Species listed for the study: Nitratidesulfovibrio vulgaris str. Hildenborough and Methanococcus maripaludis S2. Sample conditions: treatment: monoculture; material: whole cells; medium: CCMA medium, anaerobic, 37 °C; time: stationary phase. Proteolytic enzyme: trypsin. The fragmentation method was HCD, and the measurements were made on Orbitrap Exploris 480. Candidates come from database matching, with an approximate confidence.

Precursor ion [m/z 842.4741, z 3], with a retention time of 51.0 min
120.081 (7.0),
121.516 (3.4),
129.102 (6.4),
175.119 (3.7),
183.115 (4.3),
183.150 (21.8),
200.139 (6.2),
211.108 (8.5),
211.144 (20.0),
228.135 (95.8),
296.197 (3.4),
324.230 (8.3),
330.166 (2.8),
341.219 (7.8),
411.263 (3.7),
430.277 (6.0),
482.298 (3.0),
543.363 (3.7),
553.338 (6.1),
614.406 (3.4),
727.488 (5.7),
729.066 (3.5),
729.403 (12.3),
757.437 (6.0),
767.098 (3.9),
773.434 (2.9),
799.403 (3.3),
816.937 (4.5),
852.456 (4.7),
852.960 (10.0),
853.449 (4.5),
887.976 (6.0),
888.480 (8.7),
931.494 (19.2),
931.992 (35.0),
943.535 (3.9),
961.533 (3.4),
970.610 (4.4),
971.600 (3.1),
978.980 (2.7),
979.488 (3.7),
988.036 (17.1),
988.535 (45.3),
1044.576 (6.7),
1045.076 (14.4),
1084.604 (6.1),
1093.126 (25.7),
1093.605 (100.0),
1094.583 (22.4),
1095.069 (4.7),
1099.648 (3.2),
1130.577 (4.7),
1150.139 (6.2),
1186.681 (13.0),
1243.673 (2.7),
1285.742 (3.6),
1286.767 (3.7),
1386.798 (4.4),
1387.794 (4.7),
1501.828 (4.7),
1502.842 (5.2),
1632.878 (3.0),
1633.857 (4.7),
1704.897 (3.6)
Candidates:
1. LNIPIISAAMDTVSEKDLAIALAR, 99%
Calculated mass: 2524.3935 Da; Mass error: +2.8 ppm; Explained intensity: 48%; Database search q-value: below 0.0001; Residues whose order the peaks leave open: L1-N2, K16-D17, A21-A23
Annotation:
120.081 (7.0) (unknown),
121.516 (3.4) (unknown),
129.102 (6.4) (unknown),
175.119 (3.7) (y1),
183.115 (4.3) (unknown),
183.150 (21.8) (unknown),
200.139 (6.2) (a2),
211.108 (8.5) (b2-NH3),
211.144 (20.0) (unknown),
228.135 (95.8) (b2),
296.197 (3.4) (unknown),
324.230 (8.3) (int. IPI),
330.166 (2.8) (unknown),
341.219 (7.8) (b3),
411.263 (3.7) (int. PIIS),
430.277 (6.0) (y4),
482.298 (3.0) (int. PIISA),
543.363 (3.7) (y5),
553.338 (6.1) (int. PIISAA),
614.406 (3.4) (y6),
727.488 (5.7) (y7),
729.066 (3.5) (y21+++),
729.403 (12.3) (unknown),
757.437 (6.0) (unknown),
767.098 (3.9) (unknown),
773.434 (2.9) (unknown),
799.403 (3.3) (unknown),
816.937 (4.5) (y15++),
852.456 (4.7) (y16++),
852.960 (10.0) (unknown),
853.449 (4.5) (unknown),
887.976 (6.0) (y17++),
888.480 (8.7) (y17++ isotope),
931.494 (19.2) (y18++),
931.992 (35.0) (y18++ isotope),
943.535 (3.9) (unknown),
961.533 (3.4) (unknown),
970.610 (4.4) (y9),
971.600 (3.1) (unknown),
978.980 (2.7) (unknown),
979.488 (3.7) (unknown),
988.036 (17.1) (y19++),
988.535 (45.3) (unknown),
1044.576 (6.7) (y20++),
1045.076 (14.4) (y20++ isotope),
1084.604 (6.1) (unknown),
1093.126 (25.7) (unknown),
1093.605 (100.0) (unknown),
1094.583 (22.4) (unknown),
1095.069 (4.7) (unknown),
1099.648 (3.2) (y10),
1130.577 (4.7) (unknown),
1150.139 (6.2) (unknown),
1186.681 (13.0) (y11),
1243.673 (2.7) (unknown),
1285.742 (3.6) (y12),
1286.767 (3.7) (unknown),
1386.798 (4.4) (y13),
1387.794 (4.7) (y13 isotope),
1501.828 (4.7) (y14),
1502.842 (5.2) (y14 isotope),
1632.878 (3.0) (y15),
1633.857 (4.7) (unknown),
1704.897 (3.6) (unknown)